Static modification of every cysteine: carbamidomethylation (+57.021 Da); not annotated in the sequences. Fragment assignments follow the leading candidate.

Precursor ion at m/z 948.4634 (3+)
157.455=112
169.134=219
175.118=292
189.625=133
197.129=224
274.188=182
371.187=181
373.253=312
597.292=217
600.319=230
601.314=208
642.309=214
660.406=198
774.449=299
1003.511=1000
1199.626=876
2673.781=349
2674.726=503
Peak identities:
m/z 1003.511: y9
m/z 1199.626: y11
m/z 373.253: y3
m/z 774.449: y7
m/z 175.118: y1
m/z 600.319: y11^2
m/z 197.129: internal PV
m/z 169.134: internal PV-CO
m/z 642.309: b7
m/z 660.406: y6
m/z 274.188: y2
m/z 371.187: b4
Top candidate: LAGEEAALGAELCEETPVNDNSSIVVR (90%)
Modified residues: only the fixed ones
Elemental formula: C118H195N33O46S
Precursor error: +1.0 ppm
Intensity explained: 74%
Protein match: Kinesin heavy chain isoform 5A (KIF5A, Q12840)
Residues: 382-408
Precursor neutral mass: 2842.368 Da
Order not shown by the fragments: L1-E4, E5-A7, L8-T16, P17-V18, N19-D20, S22-I24

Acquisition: The sample originates from Homo sapiens. The peptides result from digestion with trypsin.